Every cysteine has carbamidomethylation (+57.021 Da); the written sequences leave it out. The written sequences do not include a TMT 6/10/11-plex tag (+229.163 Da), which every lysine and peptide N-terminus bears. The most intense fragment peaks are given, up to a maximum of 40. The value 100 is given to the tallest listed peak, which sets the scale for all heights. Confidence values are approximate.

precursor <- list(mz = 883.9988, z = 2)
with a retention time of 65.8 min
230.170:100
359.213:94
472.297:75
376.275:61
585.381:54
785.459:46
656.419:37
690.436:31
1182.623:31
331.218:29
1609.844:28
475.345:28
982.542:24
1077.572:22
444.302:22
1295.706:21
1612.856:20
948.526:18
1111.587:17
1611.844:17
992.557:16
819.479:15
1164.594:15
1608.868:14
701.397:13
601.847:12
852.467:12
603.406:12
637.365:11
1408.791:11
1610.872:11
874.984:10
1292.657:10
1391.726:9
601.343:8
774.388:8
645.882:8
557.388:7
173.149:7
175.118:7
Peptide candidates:
1. EIIAEYESQVK 0.99
Calculated monoisotopic mass: 1765.9868 Da
Matched intensity: 79%
Bond coverage: 10 of 10
Neutral mass: 1765.983 Da
Assignments: 230.170 is intact tag; 331.218 is a1; 359.213 is b1; 376.275 is y1; 444.302 is a2; 472.297 is b2; 475.345 is y2; 557.388 is a3; 585.381 is b3; 603.406 is y3; 656.419 is b4; 690.436 is y4; 785.459 is b5; 819.479 is y5; 948.526 is b6; 982.542 is y6; 1077.572 is b7; 1111.587 is y7; 1164.594 is b8; 1182.623 is y8; 1292.657 is b9; 1295.706 is y9; 1391.726 is b10; 1408.791 is y10

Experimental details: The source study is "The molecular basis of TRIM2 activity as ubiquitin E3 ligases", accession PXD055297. Species in the dataset: Homo sapiens and Mus musculus. The proteins underwent trypsin digestion. Note that fragmentation was by HCD.